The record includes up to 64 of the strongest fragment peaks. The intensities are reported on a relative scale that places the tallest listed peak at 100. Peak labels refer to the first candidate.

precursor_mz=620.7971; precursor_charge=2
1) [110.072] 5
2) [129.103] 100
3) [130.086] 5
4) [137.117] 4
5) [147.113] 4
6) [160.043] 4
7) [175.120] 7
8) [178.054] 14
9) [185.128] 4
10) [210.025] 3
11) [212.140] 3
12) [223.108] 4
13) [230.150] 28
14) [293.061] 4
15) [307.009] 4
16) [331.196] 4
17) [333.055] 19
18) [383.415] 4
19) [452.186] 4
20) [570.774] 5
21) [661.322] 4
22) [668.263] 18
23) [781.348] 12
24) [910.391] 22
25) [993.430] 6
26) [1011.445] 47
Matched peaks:
y1 +R 175.120
y3 +M[Dioxidation]N 452.186
y5 +SE 668.263
y6 +I 781.348
y7 +E 910.391
y8 +T 1011.445
b2 +TK 230.150
b3 +T 331.196
y8-H2O 993.430
b2-H2O 212.140
Match: TKTEISEM[Dioxidation]NR (fairly confident, 90%)
Modified residues: dioxidation on M8; Molecular formula: C48H85N15O21S; Calculated monoisotopic mass: 1239.5765 Da; Precursor error: +2.5 ppm; Share of listed intensity explained: 45%; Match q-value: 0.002; From protein: Keratin, type II cytoskeletal 8 (KRT8, P05787); Protein positions: 303-312; Measured neutral mass: 1239.580 Da; Residues the ladder does not order: T1-K2, S6-E7, M8-N9

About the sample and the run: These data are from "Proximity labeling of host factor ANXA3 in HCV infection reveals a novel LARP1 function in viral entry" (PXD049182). Recorded for this sample: organism: Homo sapiens; hepatitis C virus; strain: Huh7.5; material: cell lysate streptavidin pull-down; extract: biotinylated proteins, streptavidin enrichment, in-gel trypsin digest. Proteins were digested with trypsin. Note that the data were acquired on Q Exactive with HCD fragmentation.